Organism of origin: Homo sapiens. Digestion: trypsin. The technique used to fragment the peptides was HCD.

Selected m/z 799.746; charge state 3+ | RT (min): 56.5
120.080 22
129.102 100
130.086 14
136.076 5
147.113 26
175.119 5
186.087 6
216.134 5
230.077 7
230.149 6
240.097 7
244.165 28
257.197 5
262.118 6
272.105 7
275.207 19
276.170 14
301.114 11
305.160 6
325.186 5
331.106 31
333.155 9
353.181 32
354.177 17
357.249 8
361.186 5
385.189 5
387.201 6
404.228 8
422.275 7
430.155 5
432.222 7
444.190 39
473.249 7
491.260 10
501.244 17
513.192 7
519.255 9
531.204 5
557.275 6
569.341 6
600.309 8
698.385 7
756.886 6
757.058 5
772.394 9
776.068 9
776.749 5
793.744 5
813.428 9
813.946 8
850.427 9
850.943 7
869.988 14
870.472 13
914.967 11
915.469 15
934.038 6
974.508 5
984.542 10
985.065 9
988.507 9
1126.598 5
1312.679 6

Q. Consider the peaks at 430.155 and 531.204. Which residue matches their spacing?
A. Gap: 101.049 | Match: threonine (T) | Residue mass: 101.048

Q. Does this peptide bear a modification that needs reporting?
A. No modification to report.

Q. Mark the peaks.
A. 120.080 -> immonium F; 129.102 -> y1-H2O; 130.086 -> y1-NH3; 147.113 -> y1; 186.087 -> b3; 230.077 -> GGD internal; 257.197 -> y2-H2O; 275.207 -> y2; 301.114 -> b4; 387.201 -> RET internal; 422.275 -> y3; 430.155 -> b5; 513.192 -> b6-H2O; 531.204 -> b6; 569.341 -> y4; 600.309 -> y9^2; 698.385 -> y5; 756.886 -> y12^2; 757.058 -> y19^3; 772.394 -> b8; 776.068 -> y20^3; 793.744 -> precursor-H2O^3; 813.428 -> y6; 850.427 -> b16^2; 984.542 -> b10

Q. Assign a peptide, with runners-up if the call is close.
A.
* AGGDETKLLVVDRETDEFFKK: 99%